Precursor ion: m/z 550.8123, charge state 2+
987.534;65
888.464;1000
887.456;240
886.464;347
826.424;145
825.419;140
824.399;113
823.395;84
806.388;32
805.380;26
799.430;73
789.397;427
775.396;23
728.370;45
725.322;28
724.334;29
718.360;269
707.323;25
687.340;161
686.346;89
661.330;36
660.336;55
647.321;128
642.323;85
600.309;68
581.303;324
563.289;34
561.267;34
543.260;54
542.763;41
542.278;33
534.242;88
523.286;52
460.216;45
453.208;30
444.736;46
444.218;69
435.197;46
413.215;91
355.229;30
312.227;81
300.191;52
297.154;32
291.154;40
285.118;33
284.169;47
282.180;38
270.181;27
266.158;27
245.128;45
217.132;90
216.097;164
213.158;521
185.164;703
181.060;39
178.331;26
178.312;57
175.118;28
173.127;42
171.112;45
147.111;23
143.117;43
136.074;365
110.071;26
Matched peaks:
143.117: internal VA-CO
147.111: y1+
171.112: internal VA
185.164: a2+
213.158: b2+
270.181: internal VVA
312.227: b3+
444.736: y8++
534.242: y4+
647.321: y5+
718.360: y6+
789.397: y7+
888.464: y8+
987.534: y9+
Putative peptide: LVVAAIEEEK (confident, 99%)
Mods: none
Calculated monoisotopic mass: 1099.6125 Da
Precursor mass error: -2.2 ppm
Intensity explained: 47%
From protein: proline--tRNA ligase (FGENESH: predicted gene_16.126, A0A0K3CNM3)
Protein positions: 52-61
Measured neutral mass: 1099.610 Da
Probable second peptide in the scan: VPAGAYTYPFPAEHK, charge 3, m/z 549.94; its peaks: y2+ 284.169, y3+ 413.215, y5+ 581.303, b7+ 660.336, y6+ 728.370, b8+ 823.395, y7+ 825.419

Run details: Species listed for the study: Yarrowia lipolytica and Rhodotorula toruloides. Proteolytic enzyme: trypsin. Note that fragmentation was by HCD.